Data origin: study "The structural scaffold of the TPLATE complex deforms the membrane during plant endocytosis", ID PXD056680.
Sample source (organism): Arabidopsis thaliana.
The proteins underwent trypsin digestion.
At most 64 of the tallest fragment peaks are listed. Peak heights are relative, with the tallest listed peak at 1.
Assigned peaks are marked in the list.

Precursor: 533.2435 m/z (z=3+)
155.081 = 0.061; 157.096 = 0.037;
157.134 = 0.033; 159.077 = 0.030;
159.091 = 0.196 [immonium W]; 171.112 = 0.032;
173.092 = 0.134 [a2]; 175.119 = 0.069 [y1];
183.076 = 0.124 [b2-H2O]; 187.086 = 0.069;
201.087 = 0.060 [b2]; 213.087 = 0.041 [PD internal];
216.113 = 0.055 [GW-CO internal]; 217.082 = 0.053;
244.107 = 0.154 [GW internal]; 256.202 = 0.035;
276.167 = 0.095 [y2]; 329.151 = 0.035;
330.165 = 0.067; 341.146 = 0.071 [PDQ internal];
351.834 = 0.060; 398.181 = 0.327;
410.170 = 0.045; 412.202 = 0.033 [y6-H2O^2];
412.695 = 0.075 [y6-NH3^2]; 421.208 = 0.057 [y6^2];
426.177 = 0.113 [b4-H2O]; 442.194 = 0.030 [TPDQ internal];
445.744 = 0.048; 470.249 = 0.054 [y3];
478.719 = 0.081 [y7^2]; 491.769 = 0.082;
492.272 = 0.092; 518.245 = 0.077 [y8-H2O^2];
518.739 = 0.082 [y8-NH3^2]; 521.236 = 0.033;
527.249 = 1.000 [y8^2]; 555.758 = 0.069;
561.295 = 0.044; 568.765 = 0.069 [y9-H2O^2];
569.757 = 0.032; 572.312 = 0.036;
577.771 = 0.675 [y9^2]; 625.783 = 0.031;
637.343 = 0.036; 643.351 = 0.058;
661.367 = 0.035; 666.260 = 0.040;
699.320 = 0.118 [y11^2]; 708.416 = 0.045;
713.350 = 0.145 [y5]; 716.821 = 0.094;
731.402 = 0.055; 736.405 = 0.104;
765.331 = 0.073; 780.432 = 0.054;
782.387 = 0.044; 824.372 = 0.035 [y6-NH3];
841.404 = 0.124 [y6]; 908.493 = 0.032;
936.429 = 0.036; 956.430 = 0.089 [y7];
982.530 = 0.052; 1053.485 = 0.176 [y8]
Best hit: EAGWTPDQWGH[+57.0215]TR
Reliability: 70%
Neutral mass: 1596.709 Da